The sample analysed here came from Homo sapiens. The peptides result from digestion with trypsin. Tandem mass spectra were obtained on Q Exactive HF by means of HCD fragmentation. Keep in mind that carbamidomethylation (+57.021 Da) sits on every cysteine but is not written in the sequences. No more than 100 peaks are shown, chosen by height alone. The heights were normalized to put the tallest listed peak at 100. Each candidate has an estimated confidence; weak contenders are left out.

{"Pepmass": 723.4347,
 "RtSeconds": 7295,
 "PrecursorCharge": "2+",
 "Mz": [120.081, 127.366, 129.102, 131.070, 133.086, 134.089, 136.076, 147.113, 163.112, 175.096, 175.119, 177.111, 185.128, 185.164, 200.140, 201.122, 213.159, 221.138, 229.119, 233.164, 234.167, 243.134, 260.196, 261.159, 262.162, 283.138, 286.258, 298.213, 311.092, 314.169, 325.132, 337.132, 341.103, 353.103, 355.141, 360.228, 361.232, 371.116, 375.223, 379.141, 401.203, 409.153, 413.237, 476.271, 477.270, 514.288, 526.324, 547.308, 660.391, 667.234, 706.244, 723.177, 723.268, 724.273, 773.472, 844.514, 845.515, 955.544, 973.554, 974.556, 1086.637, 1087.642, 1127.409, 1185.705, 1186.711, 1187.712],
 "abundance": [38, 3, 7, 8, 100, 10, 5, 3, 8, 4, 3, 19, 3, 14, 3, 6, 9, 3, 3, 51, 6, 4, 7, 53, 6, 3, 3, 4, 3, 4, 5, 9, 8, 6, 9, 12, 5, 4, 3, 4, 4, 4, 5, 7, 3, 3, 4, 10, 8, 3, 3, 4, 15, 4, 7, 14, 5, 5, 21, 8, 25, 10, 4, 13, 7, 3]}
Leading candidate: FLVIEAILATDLK, 99%
Modifications: none
Elemental formula: C69H116N14O19
Intensity explained: 60%
Residues whose order the peaks leave open: F1-L2
Marked peaks:
120.081 → Imm-F
129.102 → y(1)-H2O
147.113 → y(1)
185.128 → internal-AI
185.164 → internal-LV-CO
201.122 → internal-DL-CO
213.159 → internal-LV
229.119 → internal-DL
233.164 → a(2)
234.167 → a(2) iso1
243.134 → internal-IE
260.196 → y(2)
261.159 → b(2)
262.162 → b(2) iso1
298.213 → internal-AIL
314.169 → internal-IEA
360.228 → b(3)
361.232 → b(3) iso1
375.223 → y(3)
401.203 → internal-LATD
413.237 → internal-VIEA
476.271 → y(4)
477.270 → y(4) iso1
547.308 → y(5)
660.391 → y(6)
773.472 → y(7)
844.514 → y(8)
845.515 → y(8) iso1
955.544 → y(9)-H2O
973.554 → y(9)
974.556 → y(9) iso1
1086.637 → y(10)
1087.642 → y(10) iso1
1185.705 → y(11)
1186.711 → y(11) iso1
1187.712 → y(11) iso2